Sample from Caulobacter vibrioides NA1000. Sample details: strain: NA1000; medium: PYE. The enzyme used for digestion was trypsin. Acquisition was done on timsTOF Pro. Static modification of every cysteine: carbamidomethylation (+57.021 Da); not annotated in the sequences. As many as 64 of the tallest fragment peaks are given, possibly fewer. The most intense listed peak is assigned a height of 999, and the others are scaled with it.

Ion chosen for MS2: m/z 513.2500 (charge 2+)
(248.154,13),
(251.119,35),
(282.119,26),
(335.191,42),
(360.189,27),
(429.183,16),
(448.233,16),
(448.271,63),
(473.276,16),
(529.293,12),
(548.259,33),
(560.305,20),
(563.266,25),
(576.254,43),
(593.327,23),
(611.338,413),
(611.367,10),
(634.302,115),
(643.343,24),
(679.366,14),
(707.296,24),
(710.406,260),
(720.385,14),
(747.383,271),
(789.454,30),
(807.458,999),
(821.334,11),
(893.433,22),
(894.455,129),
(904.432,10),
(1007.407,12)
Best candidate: MFLADEATK (confidence 0.99)
Chemical formula: C45H72N10O15S | Mass error: -4.4 ppm | Bonds covered: 6 of 8 | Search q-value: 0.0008 | Protein's organism: Caulobacter vibrioides | Neutral mass: 1024.485 Da | Specificity: one end was not made by the enzyme | Stretches of unproven order: A7-K9
What each peak is:
- 251.119: a2
- 448.233: y4
- 563.266: y5
- 634.302: y6
- 707.296: b6
- 747.383: y7
- 894.455: y8